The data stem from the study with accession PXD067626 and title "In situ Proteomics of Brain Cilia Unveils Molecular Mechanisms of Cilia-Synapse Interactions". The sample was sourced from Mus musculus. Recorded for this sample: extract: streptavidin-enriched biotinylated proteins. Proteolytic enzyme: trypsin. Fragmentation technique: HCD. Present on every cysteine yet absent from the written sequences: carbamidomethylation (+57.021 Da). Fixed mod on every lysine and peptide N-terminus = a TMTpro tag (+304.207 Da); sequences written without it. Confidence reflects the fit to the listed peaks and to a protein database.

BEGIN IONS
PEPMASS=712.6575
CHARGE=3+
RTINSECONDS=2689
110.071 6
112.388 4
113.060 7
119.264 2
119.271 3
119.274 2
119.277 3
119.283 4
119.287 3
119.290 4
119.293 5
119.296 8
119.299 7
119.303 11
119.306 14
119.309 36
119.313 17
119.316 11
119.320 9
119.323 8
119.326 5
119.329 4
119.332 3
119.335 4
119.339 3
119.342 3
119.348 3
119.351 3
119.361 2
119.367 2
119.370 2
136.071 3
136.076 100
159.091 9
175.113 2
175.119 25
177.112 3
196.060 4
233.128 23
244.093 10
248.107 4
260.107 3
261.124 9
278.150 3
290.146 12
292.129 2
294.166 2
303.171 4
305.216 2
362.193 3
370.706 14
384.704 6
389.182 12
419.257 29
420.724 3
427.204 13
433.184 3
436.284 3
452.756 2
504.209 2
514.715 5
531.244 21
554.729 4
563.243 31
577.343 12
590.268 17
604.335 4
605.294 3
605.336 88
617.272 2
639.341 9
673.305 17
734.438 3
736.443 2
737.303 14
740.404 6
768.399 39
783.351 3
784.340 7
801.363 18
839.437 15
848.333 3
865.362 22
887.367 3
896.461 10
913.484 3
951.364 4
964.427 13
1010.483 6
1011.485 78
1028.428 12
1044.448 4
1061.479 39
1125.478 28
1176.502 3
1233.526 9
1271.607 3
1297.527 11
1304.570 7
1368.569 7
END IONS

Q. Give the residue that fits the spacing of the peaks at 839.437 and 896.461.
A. The observed gap, 57.024, agrees with the residue mass of glycine (G), 57.021.

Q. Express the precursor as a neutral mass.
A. M = (m/z − 1.00728) × 3 = 2134.951 Da.

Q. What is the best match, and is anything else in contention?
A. NWYAGDPYQM[Oxidation]YHDR
Assignment confidence: confident, 99%

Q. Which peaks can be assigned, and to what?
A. imm H (110.07), imm Y (136.08), imm W (159.09), y1 (175.12), int(PY-CO) (233.13), int(AGD) (244.09), int(PY) (261.12), y2 (290.15), int(YQ) (292.13), cleaved tag (305.22), int(PYQ) (389.18), b1 (419.26), y3 (427.20), y6++ (433.18), int(DPYQ) (504.21), y7++ (514.72), y8-CH4SO++ (531.24), y8-NH3++ (554.73), y8++ (563.24), a2 (577.34), y4 (590.27), b2 (605.34), y5-CH4SO (673.31), y5 (737.30), a3 (740.40), b3 (768.40), y6-CH4SO (801.36), b4 (839.44), y6-NH3 (848.33), y6 (865.36), b5 (896.46), y7-CH4SO (964.43), b6 (1011.49), y7 (1028.43), y8-CH4SO (1061.48), y8 (1125.48), y9-CH4SO (1176.50), y10-CH4SO (1233.53), b8 (1271.61), y10 (1297.53), y11-CH4SO (1304.57), y11 (1368.57)